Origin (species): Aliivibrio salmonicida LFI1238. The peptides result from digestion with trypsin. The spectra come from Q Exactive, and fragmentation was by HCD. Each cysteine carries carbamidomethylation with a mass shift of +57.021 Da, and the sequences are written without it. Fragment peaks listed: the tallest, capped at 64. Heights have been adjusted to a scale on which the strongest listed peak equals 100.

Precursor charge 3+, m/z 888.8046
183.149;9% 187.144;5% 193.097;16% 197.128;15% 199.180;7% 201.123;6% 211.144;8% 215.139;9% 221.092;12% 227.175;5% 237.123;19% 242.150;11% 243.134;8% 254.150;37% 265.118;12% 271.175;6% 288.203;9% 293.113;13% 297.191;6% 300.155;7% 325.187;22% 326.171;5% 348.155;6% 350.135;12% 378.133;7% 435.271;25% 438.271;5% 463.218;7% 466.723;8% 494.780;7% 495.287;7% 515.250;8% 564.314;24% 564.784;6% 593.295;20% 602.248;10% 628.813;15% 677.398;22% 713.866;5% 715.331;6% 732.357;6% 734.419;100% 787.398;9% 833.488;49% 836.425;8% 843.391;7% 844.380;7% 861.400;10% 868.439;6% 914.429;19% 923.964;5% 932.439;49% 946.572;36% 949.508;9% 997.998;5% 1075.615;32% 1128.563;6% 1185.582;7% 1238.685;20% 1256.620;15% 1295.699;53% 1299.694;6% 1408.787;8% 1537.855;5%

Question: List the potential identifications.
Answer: QLTEM[+15.9949]LEAPVGALGYELVGLEFIR [0.99]

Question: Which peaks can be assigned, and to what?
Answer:
288.203: y2
435.271: y3
564.314: y4
677.398: y5
734.419: y6
833.488: y7
946.572: y8
1075.615: y9
1238.685: y10
1295.699: y11
1408.787: y12
242.150: b2
732.357: b6
861.400: b7
932.439: b8
1128.563: b10
1185.582: b11
1256.620: b12
271.175: y2-NH3
325.187: b3-H2O
326.171: b3-NH3
602.248: b5-NH3
715.331: b6-NH3
843.391: b7-H2O
844.380: b7-NH3
868.439: b8-CH4SO
914.429: b8-H2O
187.144: internal-LT-CO
193.097: internal-GY-CO
197.128: internal-PV
215.139: internal-LT
221.092: internal-GY
243.134: internal-LE
254.150: internal-PVG
265.118: internal-YE-CO
293.113: internal-YE
300.155: internal-GLE
350.135: internal-GYE
378.133: internal-TEM[+15.9949]
438.271: internal-PVGAL
463.218: internal-LGYE

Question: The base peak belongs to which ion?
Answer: m/z 734.419 corresponds to y6, i.e. the last 6 residues (GLEFIR), charge 1+.

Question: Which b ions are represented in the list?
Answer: b2, b6, b7, b8, b10, b11 and b12.

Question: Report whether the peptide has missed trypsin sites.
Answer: The peptide contains none.

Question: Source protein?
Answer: Ribosome maturation factor RimP (rimP, B6ENE0), residues 7 to 30.